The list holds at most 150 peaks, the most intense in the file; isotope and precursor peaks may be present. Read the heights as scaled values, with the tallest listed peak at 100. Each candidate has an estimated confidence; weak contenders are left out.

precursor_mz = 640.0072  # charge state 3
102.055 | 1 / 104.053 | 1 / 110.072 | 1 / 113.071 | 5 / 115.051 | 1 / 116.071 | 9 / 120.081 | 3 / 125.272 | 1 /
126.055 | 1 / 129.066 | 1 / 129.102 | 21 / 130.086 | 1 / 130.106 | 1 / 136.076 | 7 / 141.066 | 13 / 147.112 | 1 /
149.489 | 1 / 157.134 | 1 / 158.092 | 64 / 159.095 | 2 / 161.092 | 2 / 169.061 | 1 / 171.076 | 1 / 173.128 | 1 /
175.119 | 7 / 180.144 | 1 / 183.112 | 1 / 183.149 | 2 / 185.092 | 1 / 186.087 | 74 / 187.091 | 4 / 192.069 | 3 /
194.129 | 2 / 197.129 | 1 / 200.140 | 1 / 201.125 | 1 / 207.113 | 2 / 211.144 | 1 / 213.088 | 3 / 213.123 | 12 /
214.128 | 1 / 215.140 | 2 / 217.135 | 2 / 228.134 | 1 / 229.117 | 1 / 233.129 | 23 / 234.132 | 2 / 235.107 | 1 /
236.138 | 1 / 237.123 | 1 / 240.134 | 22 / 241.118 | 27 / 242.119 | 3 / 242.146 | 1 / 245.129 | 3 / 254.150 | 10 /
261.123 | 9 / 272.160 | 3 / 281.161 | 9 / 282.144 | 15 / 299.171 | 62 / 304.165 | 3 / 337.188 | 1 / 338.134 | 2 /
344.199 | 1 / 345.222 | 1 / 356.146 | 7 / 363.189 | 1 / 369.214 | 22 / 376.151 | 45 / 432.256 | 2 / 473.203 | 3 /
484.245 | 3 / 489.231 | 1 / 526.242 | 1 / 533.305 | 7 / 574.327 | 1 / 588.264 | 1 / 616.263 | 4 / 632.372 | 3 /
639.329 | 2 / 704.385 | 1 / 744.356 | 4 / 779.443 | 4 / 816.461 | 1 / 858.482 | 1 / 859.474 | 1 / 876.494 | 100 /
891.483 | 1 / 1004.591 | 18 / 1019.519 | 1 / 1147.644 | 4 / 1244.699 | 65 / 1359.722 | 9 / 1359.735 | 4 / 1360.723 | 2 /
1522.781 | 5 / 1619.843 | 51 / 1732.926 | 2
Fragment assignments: 175.12: y1, 345.22: y3, 432.26: y4, 533.31: y5, 632.37: y6, 779.44: y7, 876.49: y8, 1004.59: y9, 1147.64: y10, 574.33: y10++, 1244.70: y11, 1359.72: y12, 1522.78: y13, 1619.84: y14, 1732.93: y15, 186.09: b2, 299.17: b3, 858.48: y8-H2O, 859.47: y8-NH3, 169.06: b2-NH3, 281.16: b3-H2O, 282.14: b3-NH3, 158.09: a2, 173.13: VT-CO internal, 183.11: VT-H2O internal, 183.15: IP-CO internal, 185.09: DP-CO internal, 201.13: VT internal, 211.14: IP internal, 213.09: DP internal, 213.12: PE(me)-CO internal, 217.14: PF-CO internal, 233.13: PY-CO internal, 241.12: PE(me) internal, 245.13: PF internal, 254.15: E(me)K-H2O internal, 261.12: PY internal, 272.16: E(me)K internal, 338.13: DPE(me)-H2O internal, 344.20: PFV internal, 356.15: DPE(me) internal, 369.21: PE(me)K internal, 376.15: PYD internal, 473.20: PYDP internal, 489.23: IPYD internal, 616.26: PYDPE(me) internal, 744.36: PYDPE(me)K internal, 120.08: F immonium, 136.08: Y immonium, 159.10: a2 M+1, 187.09: b2 M+1, 214.13: PE(me)-CO internal M+1, 234.13: PY-CO internal M+1, 242.12: PE(me) internal M+1, 1360.72: y12 M+1
Interpretation: NAIPYDPE(me)KPFVTSGIR, probability 90%
Modifications: methylation on E8
Mass error: +0.1 ppm
Backbone bonds with an ion: 14 of 16
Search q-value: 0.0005
Protein's organism: Bacillus subtilis
Precursor neutral mass: 1917.000 Da
Order not shown by the fragments: N1-A2, G15-I16

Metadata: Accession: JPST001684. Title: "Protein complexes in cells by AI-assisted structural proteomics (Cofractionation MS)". Organism of origin: Bacillus subtilis subsp. subtilis str. 168. Experimental condition: strain: 168. The peptides come from proteins digested with trypsin. Spectra were acquired on Q Exactive.